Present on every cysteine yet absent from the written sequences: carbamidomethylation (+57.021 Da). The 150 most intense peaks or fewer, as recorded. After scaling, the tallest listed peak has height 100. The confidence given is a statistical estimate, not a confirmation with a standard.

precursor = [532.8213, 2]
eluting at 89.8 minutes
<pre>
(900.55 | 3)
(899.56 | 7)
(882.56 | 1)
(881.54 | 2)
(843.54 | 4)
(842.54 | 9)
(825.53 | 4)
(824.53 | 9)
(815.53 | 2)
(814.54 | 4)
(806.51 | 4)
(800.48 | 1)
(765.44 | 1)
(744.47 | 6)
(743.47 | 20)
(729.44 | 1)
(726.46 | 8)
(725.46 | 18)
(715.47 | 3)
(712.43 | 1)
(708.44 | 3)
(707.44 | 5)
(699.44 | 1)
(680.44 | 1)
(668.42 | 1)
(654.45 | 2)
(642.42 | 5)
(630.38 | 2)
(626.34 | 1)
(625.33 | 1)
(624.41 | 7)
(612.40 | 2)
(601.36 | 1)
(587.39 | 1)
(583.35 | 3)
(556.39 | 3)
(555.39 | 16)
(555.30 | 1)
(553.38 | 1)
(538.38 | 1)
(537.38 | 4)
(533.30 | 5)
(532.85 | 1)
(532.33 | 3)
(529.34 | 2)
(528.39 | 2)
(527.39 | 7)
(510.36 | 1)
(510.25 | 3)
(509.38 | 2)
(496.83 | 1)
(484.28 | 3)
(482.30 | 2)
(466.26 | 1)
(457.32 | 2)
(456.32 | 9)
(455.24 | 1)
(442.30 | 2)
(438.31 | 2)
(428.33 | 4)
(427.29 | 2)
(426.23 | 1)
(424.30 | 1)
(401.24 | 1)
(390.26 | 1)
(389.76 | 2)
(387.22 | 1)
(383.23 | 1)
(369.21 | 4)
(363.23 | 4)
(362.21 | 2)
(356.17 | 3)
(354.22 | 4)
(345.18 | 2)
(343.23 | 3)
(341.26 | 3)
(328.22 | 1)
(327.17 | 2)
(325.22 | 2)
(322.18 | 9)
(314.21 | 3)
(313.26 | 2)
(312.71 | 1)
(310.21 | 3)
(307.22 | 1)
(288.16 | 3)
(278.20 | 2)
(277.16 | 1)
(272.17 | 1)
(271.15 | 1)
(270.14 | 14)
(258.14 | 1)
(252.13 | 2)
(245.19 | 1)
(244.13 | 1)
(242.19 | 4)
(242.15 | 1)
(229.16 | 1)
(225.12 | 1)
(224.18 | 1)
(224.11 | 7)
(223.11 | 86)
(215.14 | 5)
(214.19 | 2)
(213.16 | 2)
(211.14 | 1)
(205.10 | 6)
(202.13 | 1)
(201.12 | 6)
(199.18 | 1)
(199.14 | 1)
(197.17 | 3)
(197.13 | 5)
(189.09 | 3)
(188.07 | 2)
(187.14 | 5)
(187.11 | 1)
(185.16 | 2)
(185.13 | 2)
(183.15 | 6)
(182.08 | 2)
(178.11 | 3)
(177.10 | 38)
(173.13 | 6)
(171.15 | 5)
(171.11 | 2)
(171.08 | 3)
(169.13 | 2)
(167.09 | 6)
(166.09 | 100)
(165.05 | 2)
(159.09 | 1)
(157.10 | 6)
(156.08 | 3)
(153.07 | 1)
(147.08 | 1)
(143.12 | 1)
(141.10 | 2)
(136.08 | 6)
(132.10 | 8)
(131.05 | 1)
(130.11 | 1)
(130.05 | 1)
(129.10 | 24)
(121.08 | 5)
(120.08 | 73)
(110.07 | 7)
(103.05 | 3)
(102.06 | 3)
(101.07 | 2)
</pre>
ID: KLTIVSTVGF - confident
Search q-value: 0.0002
Protein's organism: Homo sapiens
Residues the ladder does not order: K1-L2
Fragment matches: 120.08 Imm-F; 121.08 Imm-F M+1; 129.10 VG-CO internal; 130.11 VG-CO internal M+1; 157.10 VG internal; 166.09 y1+; 167.09 y1+ M+1; 171.08 ST-H2O internal; 173.13 TV-CO internal; 185.16 IV-CO internal; 187.11 VS internal; 187.14 LT-CO internal; 189.09 ST internal; 197.13 LT-H2O internal; 201.12 TV internal; 202.13 TV internal M+1; 205.10 y2-H2O+; 213.16 IV internal; 214.19 a2+; 215.14 LT internal; 223.11 y2+; 224.11 y2+ M+1; 224.18 b2-H2O+; 242.19 b2+; 258.14 TVG internal; 270.14 VST-H2O internal; 271.15 VST-H2O internal M+1; 278.20 b5++; 288.16 VST internal; 310.21 LTI-H2O internal; 312.71 b6-H2O++; 314.21 TIV internal; 322.18 y3+; 325.22 b3-H2O+; 328.22 LTI internal; 343.23 b3+; 345.18 STVG internal; 363.23 b7-H2O++; 387.22 VSTV internal; 427.29 LTIV internal; 438.31 b4-H2O+; 456.32 b4+; 457.32 b4+ M+1; 510.25 y5+; 527.39 a5+; 528.39 a5+ M+1; 537.38 b5-H2O+; 538.38 b5-H2O+ M+1; 555.39 b5+; 556.39 b5+ M+1; 624.41 b6-H2O+; 642.42 b6+; 715.47 a7+; 725.46 b7-H2O+; 726.46 b7-H2O+ M+1; 743.47 b7+; 744.47 b7+ M+1; 814.54 a8+; 824.53 b8-H2O+; 825.53 b8-H2O+ M+1; 842.54 b8+; 843.54 b8+ M+1; 899.56 b9+; 900.55 b9+ M+1

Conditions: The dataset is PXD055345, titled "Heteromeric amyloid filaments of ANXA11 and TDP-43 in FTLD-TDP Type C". Source organism: Homo sapiens. Conditions of this sample: material: prefrontal cortex, sarkosyl-insoluble filament extract; clinical group: FTLD-TDP type C; extract: sarkosyl-insoluble, chymotrypsin digest; fraction: 3. Proteolytic enzyme: chymotrypsin. Recorded with HCD fragmentation (instrument: Q Exactive Plus).